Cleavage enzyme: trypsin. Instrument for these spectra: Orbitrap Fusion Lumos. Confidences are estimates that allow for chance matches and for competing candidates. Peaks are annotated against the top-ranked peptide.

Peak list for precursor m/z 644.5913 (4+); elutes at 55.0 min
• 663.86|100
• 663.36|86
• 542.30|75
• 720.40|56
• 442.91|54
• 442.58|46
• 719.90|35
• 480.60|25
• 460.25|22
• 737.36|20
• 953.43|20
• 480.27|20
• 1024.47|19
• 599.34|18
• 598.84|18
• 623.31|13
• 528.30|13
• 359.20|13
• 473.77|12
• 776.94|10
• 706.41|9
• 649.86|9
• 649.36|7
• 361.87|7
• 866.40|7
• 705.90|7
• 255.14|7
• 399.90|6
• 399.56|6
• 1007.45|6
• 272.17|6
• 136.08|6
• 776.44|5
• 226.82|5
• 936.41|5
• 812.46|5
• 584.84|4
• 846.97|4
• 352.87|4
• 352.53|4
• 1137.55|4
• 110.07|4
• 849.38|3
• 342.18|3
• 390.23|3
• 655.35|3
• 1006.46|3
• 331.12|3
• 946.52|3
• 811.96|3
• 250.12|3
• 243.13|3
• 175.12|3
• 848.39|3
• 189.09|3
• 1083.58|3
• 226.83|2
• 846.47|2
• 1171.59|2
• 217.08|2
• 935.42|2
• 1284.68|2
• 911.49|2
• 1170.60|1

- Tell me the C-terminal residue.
  Arginine, i.e. R.

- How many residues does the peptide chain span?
  Peptide length = 19 residues.

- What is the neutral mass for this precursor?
  2574.336 Da = 4 × (m/z − 1.00728).

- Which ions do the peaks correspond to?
  175.12 [y1]; 272.17 [y2]; 359.20 [y3]; 460.25 [y4]; 623.31 [y5]; 737.36 [y6]; 866.40 [y7]; 953.43 [y8]; 1024.47 [y9]; 1137.55 [y10]; 946.52 [b5]; 473.77 [b5^2]; 1083.58 [b6]; 542.30 [b6^2]; 361.87 [b6^3]; 598.84 [b7^2]; 399.56 [b7^3]; 663.36 [b8^2]; 442.58 [b8^3]; 719.90 [b9^2]; 480.27 [b9^3]; 776.44 [b10^2]; 811.96 [b11^2]; 255.14 [y2-NH3]; 342.18 [y3-NH3]; 848.39 [y7-H2O]; 849.38 [y7-NH3]; 935.42 [y8-H2O]; 936.41 [y8-NH3]; 1006.46 [y9-H2O]; 1007.45 [y9-NH3]; 846.47 [b12-H2O^2]; 846.97 [b12-NH3^2]; 911.49 [b13-NH3^2]; 189.09 [int. TS]; 217.08 [int. SE]; 243.13 [int. IE]; 331.12 [int. SEN]; 110.07 [immonium H]; 136.08 [immonium Y]; 399.90 [b7^3 isotope]; 442.91 [b8^3 isotope]; 480.60 [b9^3 isotope]; 599.34 [b7^2 isotope]; 663.86 [b8^2 isotope]; 720.40 [b9^2 isotope]; 776.94 [b10^2 isotope]; 812.46 [b11^2 isotope]

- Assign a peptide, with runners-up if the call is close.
  (+304.21)-VRQEEHIELIASENYTSPR [confident, 99%]

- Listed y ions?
  y1, y2, y3, y4, y5, y6, y7, y8, y9 and y10.

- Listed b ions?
  b5, b6, b7, b8, b9, b10 and b11.

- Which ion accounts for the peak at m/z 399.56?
  At m/z 399.56 the ion is b7^3, which denotes the first 7 residues (VRQEEHI), charge 3+.